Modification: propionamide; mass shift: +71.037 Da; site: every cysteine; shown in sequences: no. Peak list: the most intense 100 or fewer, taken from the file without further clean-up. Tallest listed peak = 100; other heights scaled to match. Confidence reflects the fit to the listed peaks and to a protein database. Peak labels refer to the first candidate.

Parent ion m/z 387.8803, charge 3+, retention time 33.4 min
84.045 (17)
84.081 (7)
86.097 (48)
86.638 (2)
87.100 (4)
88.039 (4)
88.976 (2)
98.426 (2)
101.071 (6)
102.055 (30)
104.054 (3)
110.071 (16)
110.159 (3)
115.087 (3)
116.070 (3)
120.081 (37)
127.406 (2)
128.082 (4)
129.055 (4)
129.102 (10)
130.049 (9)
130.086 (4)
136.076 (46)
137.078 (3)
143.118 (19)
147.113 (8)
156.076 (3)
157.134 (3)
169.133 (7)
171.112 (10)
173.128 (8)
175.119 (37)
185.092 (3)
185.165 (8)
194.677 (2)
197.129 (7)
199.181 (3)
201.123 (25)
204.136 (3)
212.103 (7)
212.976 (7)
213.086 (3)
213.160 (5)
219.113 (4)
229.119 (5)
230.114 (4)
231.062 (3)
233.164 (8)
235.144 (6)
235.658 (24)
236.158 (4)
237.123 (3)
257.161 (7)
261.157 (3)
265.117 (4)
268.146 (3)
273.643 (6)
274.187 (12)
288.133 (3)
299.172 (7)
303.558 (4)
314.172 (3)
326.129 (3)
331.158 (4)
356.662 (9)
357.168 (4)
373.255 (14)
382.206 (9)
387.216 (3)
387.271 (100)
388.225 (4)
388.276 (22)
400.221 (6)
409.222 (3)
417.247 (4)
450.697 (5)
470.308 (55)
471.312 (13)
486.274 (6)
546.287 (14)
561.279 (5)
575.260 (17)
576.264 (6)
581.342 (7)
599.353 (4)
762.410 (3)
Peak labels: y1 175.119; y2 274.187; y3 373.255; y4 470.308; y4²⁺ 235.658; y5 599.353; y6 762.410; b2 171.112; b3 299.172; b4 400.221; y2-NH3 257.161; y5-H2O 581.342; a2 143.118; parent-NH3³⁺ 382.206; E-H2O immonium 84.045; Q immonium 101.071; E immonium 102.055; Y immonium 136.076; Y immonium isotope 137.078; y4²⁺ isotope 236.158; y4 isotope 471.312
Candidate: AVQTYEPVVR [99%]
Mods: none; Molecular formula: C52H84N14O16; Precursor mass error: +0.1 ppm; Explained intensity: 38%; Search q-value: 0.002; Source protein: Junctional adhesion molecule A (F11R, Q9XT56); Measured neutral mass: 1160.619 Da; Peptide ends: one end was not made by the enzyme; Stretches of unproven order: A1-V2

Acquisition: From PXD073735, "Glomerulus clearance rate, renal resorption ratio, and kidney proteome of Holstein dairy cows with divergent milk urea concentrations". Sample organism: Bos taurus. Experimental condition: strain: German Holstein; material: kidney cortex and medulla; medium: total mixed ration, 15% crude protein. Peptides were generated by digestion with trypsin. Spectrometer: Q Exactive HF.